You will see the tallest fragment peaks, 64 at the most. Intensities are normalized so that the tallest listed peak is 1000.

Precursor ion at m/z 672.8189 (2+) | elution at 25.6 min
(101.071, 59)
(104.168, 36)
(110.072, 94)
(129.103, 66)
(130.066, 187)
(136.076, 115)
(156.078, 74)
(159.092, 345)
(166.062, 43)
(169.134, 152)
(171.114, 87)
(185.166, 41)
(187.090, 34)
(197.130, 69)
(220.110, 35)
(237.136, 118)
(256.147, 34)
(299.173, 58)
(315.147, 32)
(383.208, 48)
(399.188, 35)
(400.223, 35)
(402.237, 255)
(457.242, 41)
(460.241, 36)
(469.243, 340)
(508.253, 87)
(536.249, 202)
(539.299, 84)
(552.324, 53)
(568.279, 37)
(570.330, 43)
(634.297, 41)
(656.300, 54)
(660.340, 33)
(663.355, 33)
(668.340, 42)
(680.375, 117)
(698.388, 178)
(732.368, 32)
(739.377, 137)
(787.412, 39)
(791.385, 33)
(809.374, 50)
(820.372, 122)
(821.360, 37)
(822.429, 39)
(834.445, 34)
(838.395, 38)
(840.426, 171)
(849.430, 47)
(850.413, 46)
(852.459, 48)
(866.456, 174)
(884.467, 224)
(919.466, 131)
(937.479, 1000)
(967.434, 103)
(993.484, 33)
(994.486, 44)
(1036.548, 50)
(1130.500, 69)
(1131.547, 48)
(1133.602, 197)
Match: ITYFGEAMEQR (fairly high, 90%)
Error: +3.9 ppm | Cleavages seen: 4 of 10 | Order not shown by the fragments: I1-T2, G5-E6, A7-R11
Labelled peaks: imm. Q = 101.071; imm. Y = 136.076; b2-H2O = 197.130; y5 = 634.297; y7 = 820.372; y8 = 967.434; y9 = 1130.500
Apparently also in the isolation window: LGTQGLQWPVPTAEHPGTK [z=3] - b2 = 171.114; y4 = 402.237; b5 = 457.242; y6 = 668.340; b7 = 698.388; y7 = 739.377; y8 = 840.426; b8 = 884.467; y9 = 937.479; y10 = 1036.548; y11 = 1133.602

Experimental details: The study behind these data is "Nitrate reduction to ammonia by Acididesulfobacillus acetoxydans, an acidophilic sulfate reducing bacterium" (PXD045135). The biological material was derived from Acididesulfobacillus acetoxydans. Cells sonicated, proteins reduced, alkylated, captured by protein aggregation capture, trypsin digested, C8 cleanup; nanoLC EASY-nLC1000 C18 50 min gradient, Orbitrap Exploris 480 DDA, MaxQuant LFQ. Sample details: strain: DSM 29876; material: cells; medium: anoxic basal medium with glycerol and yeast extract; time: mid-exponential phase; treatment: nitrate as electron acceptor (20 mM nitrate). The sample was digested using trypsin. Run on Orbitrap Exploris 480, fragmented with HCD.